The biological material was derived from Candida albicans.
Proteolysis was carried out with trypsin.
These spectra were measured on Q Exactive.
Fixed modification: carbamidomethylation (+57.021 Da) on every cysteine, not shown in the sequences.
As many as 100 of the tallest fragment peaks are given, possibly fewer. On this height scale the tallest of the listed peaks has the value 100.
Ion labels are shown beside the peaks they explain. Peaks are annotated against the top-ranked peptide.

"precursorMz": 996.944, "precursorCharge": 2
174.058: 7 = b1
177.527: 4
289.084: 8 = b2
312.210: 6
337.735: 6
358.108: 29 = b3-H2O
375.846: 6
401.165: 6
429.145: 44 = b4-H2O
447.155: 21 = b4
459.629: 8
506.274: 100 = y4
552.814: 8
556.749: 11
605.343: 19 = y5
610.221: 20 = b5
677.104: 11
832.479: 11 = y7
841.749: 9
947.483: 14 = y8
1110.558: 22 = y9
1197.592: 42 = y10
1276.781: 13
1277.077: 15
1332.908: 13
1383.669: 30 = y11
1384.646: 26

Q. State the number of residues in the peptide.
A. 16 residues in total.

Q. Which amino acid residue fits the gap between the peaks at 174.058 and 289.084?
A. The match is aspartate (D): gap 115.026, residue mass 115.027.

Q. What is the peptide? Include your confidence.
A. [Acetyl]-MDSAYWSYDNIVPSFR
Estimated probability: 99%